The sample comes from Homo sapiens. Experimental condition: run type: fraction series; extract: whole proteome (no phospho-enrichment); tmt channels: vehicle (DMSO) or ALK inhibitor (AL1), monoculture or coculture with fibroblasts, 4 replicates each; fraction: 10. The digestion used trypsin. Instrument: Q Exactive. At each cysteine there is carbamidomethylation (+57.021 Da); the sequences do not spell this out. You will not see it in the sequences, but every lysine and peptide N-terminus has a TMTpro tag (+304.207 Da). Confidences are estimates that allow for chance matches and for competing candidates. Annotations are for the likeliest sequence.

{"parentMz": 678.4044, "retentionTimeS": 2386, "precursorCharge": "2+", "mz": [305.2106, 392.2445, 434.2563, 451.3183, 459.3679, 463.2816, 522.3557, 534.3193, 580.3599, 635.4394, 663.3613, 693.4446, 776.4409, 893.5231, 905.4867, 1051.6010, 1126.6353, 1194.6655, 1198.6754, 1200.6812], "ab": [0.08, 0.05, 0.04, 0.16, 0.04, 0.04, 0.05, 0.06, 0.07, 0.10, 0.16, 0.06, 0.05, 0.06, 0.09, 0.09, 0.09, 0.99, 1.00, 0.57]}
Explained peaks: 451.3183 -> y1 +K, 580.3599 -> y2 +E, 693.4446 -> y3 +L, 893.5231 -> y5 +AE, 392.2445 -> b1 +S, 463.2816 -> b2 +A, 534.3193 -> b3 +A, 663.3613 -> b4 +E, 776.4409 -> b5 +L, 905.4867 -> b6 +E, 305.2106 -> intact tag
Possible peptides:
* SAAELEK (0.99)
Modifications: only the fixed ones; Molecular formula: C47[13C]14H104N10[15N]4O19; Calculated mass: 1354.7953 Da; Mass error: -0.8 ppm; Cleavages seen: 6 of 6; Order not shown by the fragments: none